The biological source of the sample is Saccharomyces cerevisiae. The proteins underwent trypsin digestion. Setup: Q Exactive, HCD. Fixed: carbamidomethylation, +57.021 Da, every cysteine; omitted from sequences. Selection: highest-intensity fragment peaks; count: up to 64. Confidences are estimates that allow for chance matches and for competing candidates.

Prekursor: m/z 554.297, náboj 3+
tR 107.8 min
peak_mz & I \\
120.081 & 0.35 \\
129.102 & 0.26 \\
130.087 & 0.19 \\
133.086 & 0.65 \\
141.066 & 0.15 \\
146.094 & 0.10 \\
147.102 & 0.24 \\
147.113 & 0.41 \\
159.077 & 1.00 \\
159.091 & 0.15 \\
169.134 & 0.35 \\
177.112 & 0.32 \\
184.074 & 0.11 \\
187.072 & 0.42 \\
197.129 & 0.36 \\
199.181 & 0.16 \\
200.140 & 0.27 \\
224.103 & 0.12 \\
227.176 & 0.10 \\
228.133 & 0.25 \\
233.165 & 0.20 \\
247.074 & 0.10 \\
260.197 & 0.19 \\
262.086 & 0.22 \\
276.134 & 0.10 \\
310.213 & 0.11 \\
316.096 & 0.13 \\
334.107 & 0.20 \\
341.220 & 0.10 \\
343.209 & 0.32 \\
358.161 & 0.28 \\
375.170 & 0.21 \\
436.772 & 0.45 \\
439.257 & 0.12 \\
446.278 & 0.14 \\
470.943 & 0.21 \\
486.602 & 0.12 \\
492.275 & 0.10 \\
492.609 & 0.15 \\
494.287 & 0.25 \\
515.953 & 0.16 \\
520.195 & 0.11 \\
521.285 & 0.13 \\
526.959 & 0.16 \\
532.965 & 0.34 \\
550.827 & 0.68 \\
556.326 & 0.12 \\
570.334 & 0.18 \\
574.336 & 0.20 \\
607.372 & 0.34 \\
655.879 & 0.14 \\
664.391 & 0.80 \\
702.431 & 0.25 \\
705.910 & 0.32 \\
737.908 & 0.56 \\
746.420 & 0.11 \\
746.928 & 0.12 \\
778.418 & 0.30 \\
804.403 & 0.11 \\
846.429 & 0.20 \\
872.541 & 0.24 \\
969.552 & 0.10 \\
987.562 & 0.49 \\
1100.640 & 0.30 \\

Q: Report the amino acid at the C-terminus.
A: K, lysine.

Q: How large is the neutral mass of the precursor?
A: In daltons, 1659.869, from (m/z − 1.00728) × 3.

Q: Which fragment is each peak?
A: {"y1": 147.11, "y2": 260.20, "y3": 446.28, "y4": 574.34, "y5": 702.43, "y7": 872.54, "y7^2": 436.77, "y8": 987.56, "y8^2": 494.29, "y9": 1100.64, "y9^2": 550.83, "y10^2": 607.37, "y11^2": 664.39, "y12^2": 737.91, "y12^3": 492.28, "y13^3": 515.95, "b2": 187.07, "b3": 334.11, "y1-H2O": 129.10, "y1-NH3": 130.09, "y4-H2O": 556.33, "y5-NH3^2": 343.21, "y8-H2O": 969.55, "y11-NH3^2": 655.88, "y12-CH4SO^2": 705.91, "b3-H2O": 316.10, "a2": 159.08, "precursor-CH4SO^3": 532.97, "int LL-CO": 199.18, "int NL-CO": 200.14, "int LL": 227.18, "int NL": 228.13, "int M(ox)N": 262.09, "int NLL": 341.22, "int M(ox)NL": 375.17, "immonium W": 159.09, "y12^3 iso1": 492.61}

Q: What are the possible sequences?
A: DAM(ox)NLLDGIKQWLK
Chance of being right: 0.99